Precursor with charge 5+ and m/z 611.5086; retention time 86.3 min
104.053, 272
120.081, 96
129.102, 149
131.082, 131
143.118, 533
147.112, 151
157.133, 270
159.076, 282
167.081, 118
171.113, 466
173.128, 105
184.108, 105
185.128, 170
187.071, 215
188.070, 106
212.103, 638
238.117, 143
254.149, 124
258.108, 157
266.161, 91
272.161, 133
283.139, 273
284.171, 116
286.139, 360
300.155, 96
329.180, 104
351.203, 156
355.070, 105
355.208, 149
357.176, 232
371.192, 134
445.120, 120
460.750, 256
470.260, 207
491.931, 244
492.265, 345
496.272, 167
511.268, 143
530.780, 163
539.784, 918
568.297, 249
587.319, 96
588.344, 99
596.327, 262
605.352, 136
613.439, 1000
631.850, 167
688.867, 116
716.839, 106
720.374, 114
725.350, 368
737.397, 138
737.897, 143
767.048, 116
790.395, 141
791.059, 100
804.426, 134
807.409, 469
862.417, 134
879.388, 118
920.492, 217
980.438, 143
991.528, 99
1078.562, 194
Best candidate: VADALTNAVAH[Carbamidomethyl]VDDMPNALSALSDLHAHK
Reliability: 50%
Runners-up: VADALTNAVAHVD[Carbamidomethyl]DMPNALSALSDLHAHK (5%); VADALTNAVAHVDD[Carbamidomethyl]MPNALSALSDLHAHK (5%)
Observed mass: 3052.507 Da
Ion assignments, assuming the first:
104.053, 272 imm M
120.081, 96 ?
129.102, 149 y1-H2O
131.082, 131 int. SA-CO
143.118, 533 a2
147.112, 151 y1
157.133, 270 int. AL-CO
159.076, 282 int. SA
167.081, 118 ?
171.113, 466 b2
173.128, 105 ?
184.108, 105 int. PN-CO
185.128, 170 int. AL
187.071, 215 int. AD
188.070, 106 ?
212.103, 638 int. PN
238.117, 143 ?
254.149, 124 int. ALS-H2O
258.108, 157 int. ADA
266.161, 91 y2-H2O
272.161, 133 int. ALS
283.139, 273 int. PNA
284.171, 116 y2
286.139, 360 b3
300.155, 96 int. DAL
329.180, 104 a4
351.203, 156 ?
355.070, 105 ?
355.208, 149 y3
357.176, 232 b4
371.192, 134 int. ADAL
445.120, 120 ?
460.750, 256 y8^2+
470.260, 207 b5
491.931, 244 y14^3+
492.265, 345 y4
496.272, 167 y9^2+
511.268, 143 ?
530.780, 163 y10-H2O^2+
539.784, 918 y10^2+
568.297, 249 ?
587.319, 96 y11-H2O^2+
588.344, 99 ?
596.327, 262 y11^2+
605.352, 136 y5
613.439, 1000 ?
631.850, 167 y12^2+
688.867, 116 y13^2+
716.839, 106 b14-NH3^2+
720.374, 114 y6
725.350, 368 b14^2+
737.397, 138 y14^2+
737.897, 143 y14^2+ iso1
767.048, 116 ?
790.395, 141 y22^3+
791.059, 100 ?
804.426, 134 ?
807.409, 469 y7
862.417, 134 ?
879.388, 118 ?
920.492, 217 y8
980.438, 143 ?
991.528, 99 y9
1078.562, 194 y10

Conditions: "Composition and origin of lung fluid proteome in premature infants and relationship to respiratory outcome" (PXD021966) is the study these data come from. The biological material was derived from Homo sapiens. Experimental condition: material: blood plasma; clinical group: intubated premature infant with lung injury. Proteolysis: trypsin. Fragmentation was carried out by HCD, with Q Exactive as the instrument.